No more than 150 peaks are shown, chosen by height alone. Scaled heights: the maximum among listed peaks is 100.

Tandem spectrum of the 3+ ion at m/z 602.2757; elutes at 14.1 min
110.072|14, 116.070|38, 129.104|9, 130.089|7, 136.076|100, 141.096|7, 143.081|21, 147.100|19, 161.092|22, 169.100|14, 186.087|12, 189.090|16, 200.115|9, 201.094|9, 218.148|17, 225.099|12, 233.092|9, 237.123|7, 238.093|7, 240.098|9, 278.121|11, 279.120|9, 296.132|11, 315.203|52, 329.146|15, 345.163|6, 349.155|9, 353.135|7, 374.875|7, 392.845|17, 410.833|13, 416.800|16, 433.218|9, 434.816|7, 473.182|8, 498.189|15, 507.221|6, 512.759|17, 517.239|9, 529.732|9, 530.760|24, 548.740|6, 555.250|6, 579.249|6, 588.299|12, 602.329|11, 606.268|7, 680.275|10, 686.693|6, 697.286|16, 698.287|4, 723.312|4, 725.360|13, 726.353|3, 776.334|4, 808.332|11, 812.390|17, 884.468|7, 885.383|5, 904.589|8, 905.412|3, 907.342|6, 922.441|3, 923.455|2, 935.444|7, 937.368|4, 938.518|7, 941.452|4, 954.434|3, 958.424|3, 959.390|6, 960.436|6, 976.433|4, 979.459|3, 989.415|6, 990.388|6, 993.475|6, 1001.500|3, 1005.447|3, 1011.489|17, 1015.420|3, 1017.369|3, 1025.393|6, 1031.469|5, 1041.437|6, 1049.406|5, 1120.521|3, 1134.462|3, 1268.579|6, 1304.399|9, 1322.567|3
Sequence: STYNAEQAQSHASDPAK
Confidence in the match: almost certain
Mods: none
Error: +1.6 ppm
Matched intensity: 34%
Bond coverage: 8 of 16
Source protein: Crossover junction endodeoxyribonuclease RuvC (ruvC, Q9AE11)
Position in protein: 192-208
Organism: Corynebacterium glutamicum
Residues the ladder does not order: S1-T2, Y3-A5, E6-Q7, A8-Q9, A12-D14, A16-K17
Peak assignments:
136.076 → Imm-Y
315.203 → y3
161.092 → a2
218.148 → y2
1011.489 → y10
812.390 → y8
189.090 → b2
329.146 → internal AEQ
110.072 → Imm-H
725.360 → y7
588.299 → y6
130.089 → y1-NH3
993.475 → y10-H2O
1268.579 → y12
776.334 → b7-H2O
922.441 → y9-H2O

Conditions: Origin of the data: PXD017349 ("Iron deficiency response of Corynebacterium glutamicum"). This sample is of Corynebacterium glutamicum ATCC 13032 origin. Cells disrupted by bead beating; soluble proteins digested in solution with trypsin; ultrafiltered through a 10 kDa filter; nanoLC-MS/MS shotgun (DDA) and SWATH-MS on a TripleTOF 6600. Recorded for this sample: strain: ATCC 13032; genotype: wild type; material: cells; medium: glucose minimal medium; time: late exponential phase; treatment: regular iron; dose: 36 µM iron. Digestion protease: trypsin. Recorded on TripleTOF 6600.